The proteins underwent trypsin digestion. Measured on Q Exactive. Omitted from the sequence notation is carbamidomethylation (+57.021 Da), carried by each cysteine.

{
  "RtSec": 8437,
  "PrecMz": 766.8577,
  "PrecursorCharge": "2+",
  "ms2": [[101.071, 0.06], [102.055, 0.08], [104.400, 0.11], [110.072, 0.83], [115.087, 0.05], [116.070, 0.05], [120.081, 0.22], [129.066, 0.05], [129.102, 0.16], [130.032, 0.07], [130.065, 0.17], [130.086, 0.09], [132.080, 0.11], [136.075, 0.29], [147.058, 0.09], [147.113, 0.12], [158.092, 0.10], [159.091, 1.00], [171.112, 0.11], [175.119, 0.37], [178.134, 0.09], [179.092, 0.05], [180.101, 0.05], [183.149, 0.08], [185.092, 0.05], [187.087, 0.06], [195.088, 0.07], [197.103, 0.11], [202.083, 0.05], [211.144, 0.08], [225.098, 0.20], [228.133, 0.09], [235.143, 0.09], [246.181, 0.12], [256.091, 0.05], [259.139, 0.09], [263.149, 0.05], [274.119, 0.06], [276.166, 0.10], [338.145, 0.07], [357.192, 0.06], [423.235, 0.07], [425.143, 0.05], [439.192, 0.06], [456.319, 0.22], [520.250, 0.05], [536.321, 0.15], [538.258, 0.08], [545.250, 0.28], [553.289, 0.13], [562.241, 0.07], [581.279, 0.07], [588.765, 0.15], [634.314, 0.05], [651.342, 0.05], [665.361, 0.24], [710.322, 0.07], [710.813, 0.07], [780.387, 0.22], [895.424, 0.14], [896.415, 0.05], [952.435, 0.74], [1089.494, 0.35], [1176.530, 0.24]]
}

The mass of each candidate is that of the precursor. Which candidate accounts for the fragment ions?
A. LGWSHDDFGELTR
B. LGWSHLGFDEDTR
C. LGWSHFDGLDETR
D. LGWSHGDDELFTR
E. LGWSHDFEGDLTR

The answer is D.

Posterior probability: 99%
Fragment matches: 102.055: immonium E, 110.072: immonium H, 120.081: immonium F, 158.092: y_1-NH3, 159.091: immonium W, 171.112: b_2, 175.119: y_1, 195.088: HG internal, 197.103: SH-CO internal, 225.098: SH internal, 259.139: y_2-NH3, 274.119: WS internal, 276.166: y_2, 357.192: b_3, 423.235: y_3, 425.143: HGDD internal, 536.321: y_4, 545.250: y_9++, 553.289: a_5, 581.279: b_5, 588.765: y_10++, 665.361: y_5, 710.322: y_12++, 780.387: y_6, 895.424: y_7, 952.435: y_8, 1089.494: y_9, 1176.530: y_10